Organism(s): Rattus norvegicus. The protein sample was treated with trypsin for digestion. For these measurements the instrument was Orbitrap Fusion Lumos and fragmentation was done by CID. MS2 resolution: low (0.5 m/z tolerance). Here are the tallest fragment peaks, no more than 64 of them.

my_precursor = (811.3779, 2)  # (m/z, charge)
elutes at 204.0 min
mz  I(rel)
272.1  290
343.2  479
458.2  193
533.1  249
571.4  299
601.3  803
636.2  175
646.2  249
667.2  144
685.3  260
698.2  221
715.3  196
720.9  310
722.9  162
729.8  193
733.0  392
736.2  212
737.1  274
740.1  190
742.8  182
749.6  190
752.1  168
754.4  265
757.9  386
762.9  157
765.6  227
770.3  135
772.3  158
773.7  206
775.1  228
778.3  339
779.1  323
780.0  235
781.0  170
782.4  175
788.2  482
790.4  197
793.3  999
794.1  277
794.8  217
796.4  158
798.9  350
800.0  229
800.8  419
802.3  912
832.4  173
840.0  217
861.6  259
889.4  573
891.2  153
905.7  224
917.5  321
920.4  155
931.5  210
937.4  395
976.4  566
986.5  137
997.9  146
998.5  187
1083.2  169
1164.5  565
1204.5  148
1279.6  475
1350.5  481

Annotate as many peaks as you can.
{"y2": 272.1, "y3": 343.2, "y4": 458.2, "y5": 571.4, "y6": 685.3, "y7": 832.4, "y8": 889.4, "y9": 976.4, "y11": 1204.5, "b4": 533.1, "b5": 646.2, "b7": 790.4, "b8": 937.4, "b10": 1164.5, "b11": 1279.6, "b12": 1350.5, "b7-H2O": 772.3, "precursor-H2O++": 802.3}

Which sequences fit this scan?
  [Acetyl]-M[Oxidation]EVDLSGFNIDAPR, confident

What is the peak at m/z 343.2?
At m/z 343.2: y3, corresponding to the last 3 residues (APR), charge 1+.